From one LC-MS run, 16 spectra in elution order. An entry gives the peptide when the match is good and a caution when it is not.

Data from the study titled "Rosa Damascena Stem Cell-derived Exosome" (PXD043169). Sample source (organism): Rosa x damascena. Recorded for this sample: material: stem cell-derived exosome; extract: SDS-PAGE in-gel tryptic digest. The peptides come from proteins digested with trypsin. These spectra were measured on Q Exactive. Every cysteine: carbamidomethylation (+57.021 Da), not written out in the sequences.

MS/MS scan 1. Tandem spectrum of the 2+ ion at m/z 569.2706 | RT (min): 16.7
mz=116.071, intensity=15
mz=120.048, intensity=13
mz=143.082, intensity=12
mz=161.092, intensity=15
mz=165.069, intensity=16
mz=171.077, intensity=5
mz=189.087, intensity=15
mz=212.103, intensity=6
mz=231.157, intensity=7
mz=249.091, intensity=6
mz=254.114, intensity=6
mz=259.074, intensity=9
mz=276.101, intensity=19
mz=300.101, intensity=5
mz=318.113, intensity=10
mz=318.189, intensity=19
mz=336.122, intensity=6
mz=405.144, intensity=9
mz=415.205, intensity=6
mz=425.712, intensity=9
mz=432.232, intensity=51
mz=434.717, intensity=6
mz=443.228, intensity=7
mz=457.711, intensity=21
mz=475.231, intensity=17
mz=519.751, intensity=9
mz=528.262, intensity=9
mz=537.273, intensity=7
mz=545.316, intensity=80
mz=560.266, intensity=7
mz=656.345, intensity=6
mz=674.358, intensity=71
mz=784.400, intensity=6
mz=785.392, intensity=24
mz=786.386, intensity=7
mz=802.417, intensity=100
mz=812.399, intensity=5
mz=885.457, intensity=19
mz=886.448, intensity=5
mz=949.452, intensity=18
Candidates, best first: no reliable match

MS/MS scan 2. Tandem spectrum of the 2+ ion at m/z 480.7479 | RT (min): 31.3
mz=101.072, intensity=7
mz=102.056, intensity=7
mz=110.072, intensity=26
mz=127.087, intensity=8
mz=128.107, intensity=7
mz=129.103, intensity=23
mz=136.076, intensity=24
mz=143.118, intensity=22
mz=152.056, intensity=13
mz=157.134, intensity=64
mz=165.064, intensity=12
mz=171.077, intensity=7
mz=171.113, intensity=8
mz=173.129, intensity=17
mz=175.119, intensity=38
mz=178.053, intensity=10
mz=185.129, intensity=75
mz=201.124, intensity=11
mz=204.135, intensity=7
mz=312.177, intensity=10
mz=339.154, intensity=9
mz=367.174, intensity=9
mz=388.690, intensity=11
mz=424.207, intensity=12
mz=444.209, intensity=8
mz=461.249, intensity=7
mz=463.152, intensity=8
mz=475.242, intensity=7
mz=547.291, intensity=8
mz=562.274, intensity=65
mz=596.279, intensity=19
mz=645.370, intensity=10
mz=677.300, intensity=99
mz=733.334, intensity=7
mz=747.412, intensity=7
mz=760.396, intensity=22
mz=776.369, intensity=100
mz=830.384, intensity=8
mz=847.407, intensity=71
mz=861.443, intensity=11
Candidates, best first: {"IAVDSYHR": 0.99}
Formula: C42H65N13O13; Cleavages seen: 7 of 7; Residues whose order the peaks leave open: none
Ions assigned:
* 175.12 = y1 +R
* 312.18 = y2 +H
* 475.24 = y3 +Y
* 562.27 = y4 +S
* 677.30 = y5 +D
* 339.15 = y5^2
* 776.37 = y6 +V
* 388.69 = y6^2
* 847.41 = y7 +A
* 424.21 = y7^2
* 185.13 = b2 +IA
* 830.38 = y7-NH3
* 157.13 = a2
* 143.12 = internal AV-CO
* 171.11 = internal AV
* 110.07 = H immonium
* 136.08 = Y immonium

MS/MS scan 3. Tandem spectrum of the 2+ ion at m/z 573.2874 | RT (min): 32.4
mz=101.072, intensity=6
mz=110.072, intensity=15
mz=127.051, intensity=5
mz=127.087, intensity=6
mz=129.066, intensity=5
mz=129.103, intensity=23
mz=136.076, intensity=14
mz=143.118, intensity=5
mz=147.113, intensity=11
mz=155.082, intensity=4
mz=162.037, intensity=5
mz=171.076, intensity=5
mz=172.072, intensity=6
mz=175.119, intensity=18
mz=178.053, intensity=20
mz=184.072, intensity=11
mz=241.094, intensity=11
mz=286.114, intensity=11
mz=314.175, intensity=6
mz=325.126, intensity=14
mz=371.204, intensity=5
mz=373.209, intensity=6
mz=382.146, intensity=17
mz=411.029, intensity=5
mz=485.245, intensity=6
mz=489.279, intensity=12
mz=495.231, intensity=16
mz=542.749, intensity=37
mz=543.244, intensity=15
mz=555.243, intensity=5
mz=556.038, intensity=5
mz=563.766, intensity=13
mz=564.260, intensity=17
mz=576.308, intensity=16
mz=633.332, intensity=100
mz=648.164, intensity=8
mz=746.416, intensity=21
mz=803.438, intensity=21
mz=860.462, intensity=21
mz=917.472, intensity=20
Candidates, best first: {"GGGNGNKQSAQK": 0.80, "something unlisted": 0.20}
Ions assigned:
* 147.11 = y1 +K
* 803.44 = y7
* 860.46 = y8 +G
* 172.07 = b3 +GGG
* 286.11 = b4 +N
* 129.10 = y1-H2O
* 325.13 = b5-H2O
* 101.07 = Q immonium

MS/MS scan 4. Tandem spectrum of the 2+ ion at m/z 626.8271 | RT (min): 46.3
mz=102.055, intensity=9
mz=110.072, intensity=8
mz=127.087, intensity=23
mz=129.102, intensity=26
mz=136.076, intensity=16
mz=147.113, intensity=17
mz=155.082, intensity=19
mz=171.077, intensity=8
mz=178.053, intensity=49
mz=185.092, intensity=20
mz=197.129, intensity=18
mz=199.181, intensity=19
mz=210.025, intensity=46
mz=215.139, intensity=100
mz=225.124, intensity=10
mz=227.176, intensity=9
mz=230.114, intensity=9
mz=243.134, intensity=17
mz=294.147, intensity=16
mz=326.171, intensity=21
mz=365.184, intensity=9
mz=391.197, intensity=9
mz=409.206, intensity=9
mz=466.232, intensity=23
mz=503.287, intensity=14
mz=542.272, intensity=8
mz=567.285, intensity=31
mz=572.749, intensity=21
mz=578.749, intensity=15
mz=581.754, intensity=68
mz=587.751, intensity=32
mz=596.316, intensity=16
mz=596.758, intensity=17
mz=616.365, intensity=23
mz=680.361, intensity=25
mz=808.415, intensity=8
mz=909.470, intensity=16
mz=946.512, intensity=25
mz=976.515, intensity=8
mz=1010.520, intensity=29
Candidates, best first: {"EITTQLTTAM(+15.99)K": 0.99}
Formula: C52H93N13O20S; Cleavages seen: 9 of 10; Residues whose order the peaks leave open: E1-I2
Ions assigned:
* 147.11 = y1 +K
* 294.15 = y2 +M(+15.99)
* 365.18 = y3 +A
* 466.23 = y4 +T
* 567.29 = y5 +T
* 680.36 = y6 +L
* 808.42 = y7 +Q
* 909.47 = y8 +T
* 1010.52 = y9 +T
* 243.13 = b2 +EI
* 129.10 = y1-H2O
* 616.37 = y6-CH4SO
* 946.51 = y9-CH4SO
* 225.12 = b2-H2O
* 326.17 = b3-H2O
* 102.06 = a1
* 215.14 = a2

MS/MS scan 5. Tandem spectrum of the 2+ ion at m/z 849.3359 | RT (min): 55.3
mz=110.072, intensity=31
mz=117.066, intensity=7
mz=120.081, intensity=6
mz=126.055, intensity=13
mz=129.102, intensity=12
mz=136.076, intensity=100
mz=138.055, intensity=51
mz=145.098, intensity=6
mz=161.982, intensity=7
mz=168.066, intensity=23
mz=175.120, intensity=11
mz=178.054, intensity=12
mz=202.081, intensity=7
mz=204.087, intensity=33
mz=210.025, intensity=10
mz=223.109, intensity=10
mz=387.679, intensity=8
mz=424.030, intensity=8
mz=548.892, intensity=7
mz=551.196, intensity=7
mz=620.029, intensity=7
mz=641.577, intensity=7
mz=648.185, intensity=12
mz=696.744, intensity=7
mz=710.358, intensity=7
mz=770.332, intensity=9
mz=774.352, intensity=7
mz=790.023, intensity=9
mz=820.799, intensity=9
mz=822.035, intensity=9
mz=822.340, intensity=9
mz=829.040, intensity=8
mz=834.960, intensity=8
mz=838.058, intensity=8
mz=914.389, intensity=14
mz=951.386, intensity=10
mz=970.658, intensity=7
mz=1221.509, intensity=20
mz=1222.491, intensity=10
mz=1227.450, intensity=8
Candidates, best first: no reliable match

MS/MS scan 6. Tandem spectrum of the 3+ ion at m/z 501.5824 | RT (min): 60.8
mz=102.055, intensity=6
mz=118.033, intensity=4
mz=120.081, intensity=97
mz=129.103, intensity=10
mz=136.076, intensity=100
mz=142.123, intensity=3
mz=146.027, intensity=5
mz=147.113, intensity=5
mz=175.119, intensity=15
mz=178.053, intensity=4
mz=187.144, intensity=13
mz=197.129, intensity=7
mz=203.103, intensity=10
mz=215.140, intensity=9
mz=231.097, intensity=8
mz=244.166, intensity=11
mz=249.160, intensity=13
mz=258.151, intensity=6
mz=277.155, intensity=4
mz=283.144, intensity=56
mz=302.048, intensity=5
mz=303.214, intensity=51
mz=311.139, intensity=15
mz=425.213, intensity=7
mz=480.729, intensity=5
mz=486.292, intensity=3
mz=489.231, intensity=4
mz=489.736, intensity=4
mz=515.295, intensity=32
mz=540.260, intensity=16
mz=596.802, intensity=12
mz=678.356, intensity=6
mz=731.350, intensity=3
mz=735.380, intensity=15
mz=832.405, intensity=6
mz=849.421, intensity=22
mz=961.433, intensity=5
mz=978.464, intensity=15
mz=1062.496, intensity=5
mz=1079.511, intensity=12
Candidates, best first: {"FYITENGYPDKR": 0.99}
Formula: C69H99N17O21; Cleavages seen: 9 of 11; Residues whose order the peaks leave open: F1-Y2, P9-D10
Ions assigned:
* 175.12 = y1 +R
* 303.21 = y2 +K
* 515.30 = y4 +PD
* 258.15 = y4^2
* 678.36 = y5 +Y
* 735.38 = y6 +G
* 849.42 = y7 +N
* 425.21 = y7^2
* 978.46 = y8 +E
* 489.74 = y8^2
* 1079.51 = y9 +T
* 540.26 = y9^2
* 596.80 = y10^2 +I
* 311.14 = b2 +FY
* 961.43 = y8-NH3
* 480.73 = y8-H2O^2
* 283.14 = a2
* 187.14 = internal IT-CO
* 197.13 = internal IT-H2O
* 203.10 = internal TE-CO
* 215.14 = internal IT
* 231.10 = internal TE
* 249.16 = internal YI-CO
* 277.16 = internal YI
* 102.06 = E immonium
* 120.08 = F immonium
* 136.08 = Y immonium

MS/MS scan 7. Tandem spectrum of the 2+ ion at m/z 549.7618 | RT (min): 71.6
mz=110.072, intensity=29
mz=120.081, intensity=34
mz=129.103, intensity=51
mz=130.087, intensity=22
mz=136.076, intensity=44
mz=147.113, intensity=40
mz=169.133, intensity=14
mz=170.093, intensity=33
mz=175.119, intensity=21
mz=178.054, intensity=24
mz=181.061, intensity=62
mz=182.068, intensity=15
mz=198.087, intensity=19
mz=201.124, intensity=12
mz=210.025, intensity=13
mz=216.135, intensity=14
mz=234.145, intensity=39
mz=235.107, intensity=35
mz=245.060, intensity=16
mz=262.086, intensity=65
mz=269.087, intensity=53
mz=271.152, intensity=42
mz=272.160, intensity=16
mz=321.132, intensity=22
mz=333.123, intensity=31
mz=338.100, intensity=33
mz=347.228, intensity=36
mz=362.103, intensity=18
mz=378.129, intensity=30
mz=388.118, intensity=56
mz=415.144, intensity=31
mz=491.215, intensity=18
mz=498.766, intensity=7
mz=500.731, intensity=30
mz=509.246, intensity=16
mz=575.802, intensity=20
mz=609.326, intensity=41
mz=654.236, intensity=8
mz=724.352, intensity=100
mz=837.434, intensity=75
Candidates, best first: {"NM(+15.99)LDFDLSK": 0.99}
Formula: C47H75N11O17S; Cleavages seen: 6 of 8; Residues whose order the peaks leave open: N1-M2, F5-D6
Ions assigned:
* 147.11 = y1 +K
* 234.15 = y2 +S
* 347.23 = y3 +L
* 609.33 = y5 +FD
* 724.35 = y6 +D
* 837.43 = y7 +L
* 262.09 = b2 +NM(+15.99)
* 129.10 = y1-H2O
* 130.09 = y1-NH3
* 216.14 = y2-H2O
* 198.09 = b2-CH4SO
* 245.06 = b2-NH3
* 378.13 = internal DFD
* 491.22 = internal LDFD
* 120.08 = F immonium

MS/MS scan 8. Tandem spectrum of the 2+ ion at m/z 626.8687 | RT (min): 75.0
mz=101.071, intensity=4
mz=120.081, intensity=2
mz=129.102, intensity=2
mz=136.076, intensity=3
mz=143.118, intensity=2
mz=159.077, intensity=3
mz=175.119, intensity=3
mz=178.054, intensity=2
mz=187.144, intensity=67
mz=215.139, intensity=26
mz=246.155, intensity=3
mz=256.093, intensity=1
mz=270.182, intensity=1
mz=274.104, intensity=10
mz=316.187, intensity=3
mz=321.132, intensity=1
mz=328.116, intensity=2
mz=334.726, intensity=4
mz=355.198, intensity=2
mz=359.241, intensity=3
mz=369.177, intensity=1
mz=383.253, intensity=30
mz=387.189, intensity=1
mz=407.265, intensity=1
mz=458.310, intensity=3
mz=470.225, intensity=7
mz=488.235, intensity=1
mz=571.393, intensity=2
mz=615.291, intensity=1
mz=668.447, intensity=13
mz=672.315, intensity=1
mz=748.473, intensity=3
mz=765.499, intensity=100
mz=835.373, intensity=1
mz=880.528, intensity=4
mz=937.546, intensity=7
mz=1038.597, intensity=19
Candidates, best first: {"TLTGDPPLVIAR": 0.99}
Formula: C56H97N15O17; Cleavages seen: 10 of 11; Residues whose order the peaks leave open: T1-L2
Ions assigned:
* 175.12 = y1 +R
* 246.16 = y2 +A
* 359.24 = y3 +I
* 458.31 = y4 +V
* 571.39 = y5 +L
* 668.45 = y6 +P
* 334.73 = y6^2
* 765.50 = y7 +P
* 383.25 = y7^2
* 880.53 = y8 +D
* 937.55 = y9 +G
* 1038.60 = y10 +T
* 215.14 = b2 +TL
* 316.19 = b3 +T
* 488.24 = b5 +GD
* 748.47 = y7-NH3
* 355.20 = b4-H2O
* 470.23 = b5-H2O
* 187.14 = a2
* 159.08 = internal TG
* 256.09 = internal TGD-H2O
* 274.10 = internal TGD
* 387.19 = internal LTGD
* 407.27 = internal PPLV

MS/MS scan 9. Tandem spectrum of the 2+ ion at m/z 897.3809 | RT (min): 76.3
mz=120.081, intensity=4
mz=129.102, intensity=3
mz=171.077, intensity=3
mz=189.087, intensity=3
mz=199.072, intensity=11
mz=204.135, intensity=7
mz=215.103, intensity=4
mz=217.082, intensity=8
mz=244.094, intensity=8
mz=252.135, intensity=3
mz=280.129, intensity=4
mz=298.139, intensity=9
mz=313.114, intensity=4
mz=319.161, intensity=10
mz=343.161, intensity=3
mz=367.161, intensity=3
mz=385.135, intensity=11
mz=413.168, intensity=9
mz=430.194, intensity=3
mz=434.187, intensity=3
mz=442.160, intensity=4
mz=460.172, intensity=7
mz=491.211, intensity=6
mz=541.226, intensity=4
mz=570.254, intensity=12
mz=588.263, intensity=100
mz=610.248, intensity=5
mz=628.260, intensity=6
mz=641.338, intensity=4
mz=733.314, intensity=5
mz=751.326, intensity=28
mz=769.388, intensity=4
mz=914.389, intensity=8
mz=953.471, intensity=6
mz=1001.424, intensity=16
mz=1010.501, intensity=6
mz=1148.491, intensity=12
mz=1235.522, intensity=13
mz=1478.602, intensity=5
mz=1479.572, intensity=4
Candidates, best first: {"ESVDQSFSYYPGDDGK": 0.99}
Formula: C78H108N18O31; Cleavages seen: 12 of 15; Residues whose order the peaks leave open: E1-S2, D4-Q5, G15-K16
Ions assigned:
* 204.14 = y2 +GK
* 319.16 = y3 +D
* 434.19 = y4 +D
* 491.21 = y5 +G
* 588.26 = y6 +P
* 751.33 = y7 +Y
* 914.39 = y8 +Y
* 1001.42 = y9 +S
* 1148.49 = y10 +F
* 1235.52 = y11 +S
* 1478.60 = y13 +DQ
* 217.08 = b2 +ES
* 129.10 = y1-H2O
* 570.25 = y6-H2O
* 733.31 = y7-H2O
* 199.07 = b2-H2O
* 298.14 = b3-H2O
* 413.17 = b4-H2O
* 541.23 = b5-H2O
* 628.26 = b6-H2O
* 189.09 = a2
* 215.10 = internal VD
* 244.09 = internal DQ
* 343.16 = internal VDQ
* 385.14 = internal PGDD
* 430.19 = internal SVDQ
* 442.16 = internal PGDDG
* 120.08 = F immonium

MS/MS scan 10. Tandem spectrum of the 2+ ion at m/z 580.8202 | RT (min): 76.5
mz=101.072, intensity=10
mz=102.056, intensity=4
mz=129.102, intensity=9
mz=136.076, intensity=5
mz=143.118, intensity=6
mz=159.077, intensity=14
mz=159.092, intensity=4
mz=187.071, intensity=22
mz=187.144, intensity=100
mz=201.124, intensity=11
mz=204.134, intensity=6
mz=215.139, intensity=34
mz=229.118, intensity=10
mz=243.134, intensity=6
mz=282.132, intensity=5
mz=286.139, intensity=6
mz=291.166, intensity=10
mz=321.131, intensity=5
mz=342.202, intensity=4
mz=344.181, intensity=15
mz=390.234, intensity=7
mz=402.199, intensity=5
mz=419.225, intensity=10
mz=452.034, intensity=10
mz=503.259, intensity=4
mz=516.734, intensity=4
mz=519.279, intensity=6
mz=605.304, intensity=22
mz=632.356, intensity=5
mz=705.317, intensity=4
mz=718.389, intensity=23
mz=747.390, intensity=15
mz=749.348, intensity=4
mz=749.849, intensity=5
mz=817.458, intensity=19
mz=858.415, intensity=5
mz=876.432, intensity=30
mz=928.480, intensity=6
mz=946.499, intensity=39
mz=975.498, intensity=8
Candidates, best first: {"TLEVIWQGSK": 0.99}
Formula: C53H85N13O16; Cleavages seen: 6 of 9; Residues whose order the peaks leave open: T1-L2, G8-K10
Ions assigned:
* 291.17 = y3 +GSK
* 419.23 = y4 +Q
* 605.30 = y5 +W
* 718.39 = y6 +I
* 817.46 = y7 +V
* 946.50 = y8 +E
* 215.14 = b2 +TL
* 344.18 = b3 +E
* 129.10 = y1-H2O
* 402.20 = y4-NH3
* 928.48 = y8-H2O
* 187.14 = a2
* 201.12 = internal EV-CO
* 229.12 = internal EV
* 243.13 = internal LE
* 342.20 = internal LEV
* 101.07 = Q immonium
* 102.06 = E immonium
* 159.09 = W immonium
Likely interfering peptide: DAVEDLESVGK/2 at m/z 581.29, with b2 187.07, y2 204.13, b3 286.14, y4 390.23, y5 519.28, y7 747.39, y8 876.43, y9 975.50

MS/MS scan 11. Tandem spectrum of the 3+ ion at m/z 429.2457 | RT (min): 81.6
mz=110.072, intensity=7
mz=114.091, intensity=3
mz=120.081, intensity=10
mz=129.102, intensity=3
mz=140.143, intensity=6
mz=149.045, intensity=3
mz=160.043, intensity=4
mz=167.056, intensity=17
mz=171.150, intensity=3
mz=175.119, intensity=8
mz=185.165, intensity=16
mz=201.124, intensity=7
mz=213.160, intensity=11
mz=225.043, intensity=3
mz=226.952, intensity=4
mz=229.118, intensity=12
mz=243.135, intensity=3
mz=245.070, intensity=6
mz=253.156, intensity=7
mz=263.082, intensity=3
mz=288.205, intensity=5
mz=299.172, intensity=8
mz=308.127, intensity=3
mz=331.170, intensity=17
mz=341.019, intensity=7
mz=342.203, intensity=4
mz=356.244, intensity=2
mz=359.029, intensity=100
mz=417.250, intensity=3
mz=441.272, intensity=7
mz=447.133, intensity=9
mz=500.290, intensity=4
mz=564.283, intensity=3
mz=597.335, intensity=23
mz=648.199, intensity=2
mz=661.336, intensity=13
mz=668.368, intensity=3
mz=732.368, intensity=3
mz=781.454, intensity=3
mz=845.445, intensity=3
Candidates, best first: {"LVVELAPM(+15.99)EIR": 0.99}
Formula: C57H100N14O17S; Cleavages seen: 8 of 10; Residues whose order the peaks leave open: L1-V2, V3-E4
Ions assigned:
* 175.12 = y1 +R
* 288.21 = y2 +I
* 417.25 = y3 +E
* 564.28 = y4 +M(+15.99)
* 661.34 = y5 +P
* 331.17 = y5^2
* 732.37 = y6 +A
* 845.45 = y7 +L
* 213.16 = b2 +LV
* 441.27 = b4 +VE
* 597.34 = y5-CH4SO
* 299.17 = y5-CH4SO^2
* 781.45 = y7-CH4SO
* 185.17 = a2
* 342.20 = internal VEL

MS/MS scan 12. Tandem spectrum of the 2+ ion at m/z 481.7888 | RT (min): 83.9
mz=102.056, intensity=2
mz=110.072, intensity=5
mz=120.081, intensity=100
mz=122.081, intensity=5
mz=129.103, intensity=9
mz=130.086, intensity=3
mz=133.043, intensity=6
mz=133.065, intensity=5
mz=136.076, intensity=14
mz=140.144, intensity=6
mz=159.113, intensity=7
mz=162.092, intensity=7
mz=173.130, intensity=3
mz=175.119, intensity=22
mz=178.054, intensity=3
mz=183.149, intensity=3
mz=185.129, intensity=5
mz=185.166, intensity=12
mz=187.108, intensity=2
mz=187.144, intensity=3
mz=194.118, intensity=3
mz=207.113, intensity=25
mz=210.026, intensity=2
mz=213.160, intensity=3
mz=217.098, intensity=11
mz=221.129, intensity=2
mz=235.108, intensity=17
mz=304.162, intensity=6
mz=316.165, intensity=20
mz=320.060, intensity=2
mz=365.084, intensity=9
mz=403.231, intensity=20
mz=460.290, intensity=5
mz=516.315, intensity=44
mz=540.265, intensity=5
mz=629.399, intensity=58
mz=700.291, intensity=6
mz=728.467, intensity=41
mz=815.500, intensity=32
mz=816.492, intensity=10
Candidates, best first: {"FSVLLVER": 0.99}
Formula: C45H75N11O12; Cleavages seen: 7 of 7; Residues whose order the peaks leave open: none
Ions assigned:
* 175.12 = y1 +R
* 304.16 = y2 +E
* 403.23 = y3 +V
* 516.32 = y4 +L
* 629.40 = y5 +L
* 728.47 = y6 +V
* 815.50 = y7 +S
* 235.11 = b2 +FS
* 217.10 = b2-H2O
* 316.17 = b3-H2O
* 207.11 = a2
* 159.11 = internal SV-CO
* 185.17 = internal VL-CO
* 187.11 = internal SV
* 213.16 = internal VL
* 102.06 = E immonium
* 120.08 = F immonium

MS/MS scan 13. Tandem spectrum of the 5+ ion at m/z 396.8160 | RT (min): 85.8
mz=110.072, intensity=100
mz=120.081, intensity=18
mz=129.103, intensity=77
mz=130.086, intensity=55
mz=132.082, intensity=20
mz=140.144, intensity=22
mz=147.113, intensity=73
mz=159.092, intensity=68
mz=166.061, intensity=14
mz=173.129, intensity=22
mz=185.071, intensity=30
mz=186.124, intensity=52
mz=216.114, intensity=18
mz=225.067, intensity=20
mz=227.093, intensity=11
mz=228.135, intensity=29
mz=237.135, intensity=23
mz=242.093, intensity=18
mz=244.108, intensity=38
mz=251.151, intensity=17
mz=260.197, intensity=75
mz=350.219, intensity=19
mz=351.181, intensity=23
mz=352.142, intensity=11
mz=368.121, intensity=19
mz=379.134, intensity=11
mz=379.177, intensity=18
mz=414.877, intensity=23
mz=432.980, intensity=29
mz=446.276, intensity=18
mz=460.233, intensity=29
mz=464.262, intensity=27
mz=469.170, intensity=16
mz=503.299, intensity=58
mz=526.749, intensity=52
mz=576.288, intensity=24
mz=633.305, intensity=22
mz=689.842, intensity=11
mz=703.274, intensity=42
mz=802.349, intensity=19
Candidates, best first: {"LNVHLVPHTHDDVGWLK": 0.90}
Formula: C91H138N26O24; Cleavages seen: 7 of 16; Residues whose order the peaks leave open: L1-N2, V3-H4, L5-D12
Ions assigned:
* 147.11 = y1 +K
* 260.20 = y2 +L
* 446.28 = y3 +W
* 503.30 = y4 +G
* 228.14 = b2 +LN
* 464.26 = b4 +VH
* 689.84 = b12^2
* 460.23 = b12^3
* 129.10 = y1-H2O
* 130.09 = y1-NH3
* 216.11 = internal GW-CO
* 237.14 = internal VH
* 244.11 = internal GW
* 251.15 = internal HL
* 350.22 = internal VHL
* 368.12 = internal HDD
* 469.17 = internal THDD
* 110.07 = H immonium
* 159.09 = W immonium

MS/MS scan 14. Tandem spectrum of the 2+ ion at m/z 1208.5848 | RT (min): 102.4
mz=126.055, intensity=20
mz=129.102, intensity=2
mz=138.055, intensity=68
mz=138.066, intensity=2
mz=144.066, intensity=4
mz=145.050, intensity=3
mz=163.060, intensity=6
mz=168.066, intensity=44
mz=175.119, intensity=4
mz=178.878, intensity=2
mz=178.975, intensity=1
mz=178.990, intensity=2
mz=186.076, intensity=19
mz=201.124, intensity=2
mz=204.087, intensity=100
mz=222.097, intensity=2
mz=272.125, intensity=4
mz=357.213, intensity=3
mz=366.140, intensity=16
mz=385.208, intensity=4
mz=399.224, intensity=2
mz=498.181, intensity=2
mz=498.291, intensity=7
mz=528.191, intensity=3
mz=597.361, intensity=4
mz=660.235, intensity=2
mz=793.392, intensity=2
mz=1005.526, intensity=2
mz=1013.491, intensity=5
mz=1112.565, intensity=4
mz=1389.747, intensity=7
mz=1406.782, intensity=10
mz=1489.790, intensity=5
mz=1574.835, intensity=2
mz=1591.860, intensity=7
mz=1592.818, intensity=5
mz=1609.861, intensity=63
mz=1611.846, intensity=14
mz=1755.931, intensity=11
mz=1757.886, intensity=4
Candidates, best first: no confident match

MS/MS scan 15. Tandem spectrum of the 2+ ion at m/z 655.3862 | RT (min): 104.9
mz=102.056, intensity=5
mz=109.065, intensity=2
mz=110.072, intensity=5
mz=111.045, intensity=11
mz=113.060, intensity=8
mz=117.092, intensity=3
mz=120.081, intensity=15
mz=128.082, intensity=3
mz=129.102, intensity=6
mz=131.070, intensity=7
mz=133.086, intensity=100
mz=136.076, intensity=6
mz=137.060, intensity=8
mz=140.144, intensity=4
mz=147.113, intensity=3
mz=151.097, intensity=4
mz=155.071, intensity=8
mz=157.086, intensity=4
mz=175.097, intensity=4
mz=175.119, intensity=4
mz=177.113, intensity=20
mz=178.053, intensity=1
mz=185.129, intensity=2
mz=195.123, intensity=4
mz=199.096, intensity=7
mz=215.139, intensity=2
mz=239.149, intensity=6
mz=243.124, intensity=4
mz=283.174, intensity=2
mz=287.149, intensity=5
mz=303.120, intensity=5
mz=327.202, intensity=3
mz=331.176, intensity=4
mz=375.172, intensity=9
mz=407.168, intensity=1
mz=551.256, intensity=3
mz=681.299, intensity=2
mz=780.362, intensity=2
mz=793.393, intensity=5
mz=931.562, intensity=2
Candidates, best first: no confident match

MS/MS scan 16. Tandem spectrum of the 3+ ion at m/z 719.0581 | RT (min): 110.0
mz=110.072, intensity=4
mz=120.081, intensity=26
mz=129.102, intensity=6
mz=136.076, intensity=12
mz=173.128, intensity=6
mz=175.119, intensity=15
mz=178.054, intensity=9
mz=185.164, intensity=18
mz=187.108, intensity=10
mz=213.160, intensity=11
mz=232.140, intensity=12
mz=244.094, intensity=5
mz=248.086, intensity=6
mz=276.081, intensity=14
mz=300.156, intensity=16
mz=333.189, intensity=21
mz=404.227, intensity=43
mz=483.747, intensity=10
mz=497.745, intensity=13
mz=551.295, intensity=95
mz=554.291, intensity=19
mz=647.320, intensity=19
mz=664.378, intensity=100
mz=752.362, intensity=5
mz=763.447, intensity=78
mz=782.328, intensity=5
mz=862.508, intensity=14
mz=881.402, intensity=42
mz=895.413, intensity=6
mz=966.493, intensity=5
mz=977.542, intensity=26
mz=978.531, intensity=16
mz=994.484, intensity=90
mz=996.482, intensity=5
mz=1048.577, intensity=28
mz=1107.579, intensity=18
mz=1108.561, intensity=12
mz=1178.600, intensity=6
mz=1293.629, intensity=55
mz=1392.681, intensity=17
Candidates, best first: {"VITDHGEELIADVVLFATGR": 0.90}
Formula: C96H155N25O31; Cleavages seen: 14 of 19; Residues whose order the peaks leave open: V1-I2, T3-E7
Ions assigned:
* 175.12 = y1 +R
* 232.14 = y2 +G
* 333.19 = y3 +T
* 404.23 = y4 +A
* 551.30 = y5 +F
* 664.38 = y6 +L
* 763.45 = y7 +V
* 862.51 = y8 +V
* 977.54 = y9 +D
* 1048.58 = y10 +A
* 213.16 = b2 +VI
* 752.36 = b7
* 881.40 = b8 +E
* 994.48 = b9 +L
* 497.75 = b9^2
* 1107.58 = b10 +I
* 554.29 = b10^2
* 1178.60 = b11 +A
* 1293.63 = b12 +D
* 647.32 = b12^2
* 185.16 = a2
* 966.49 = a9
* 300.16 = internal IAD
* 110.07 = H immonium
* 120.08 = F immonium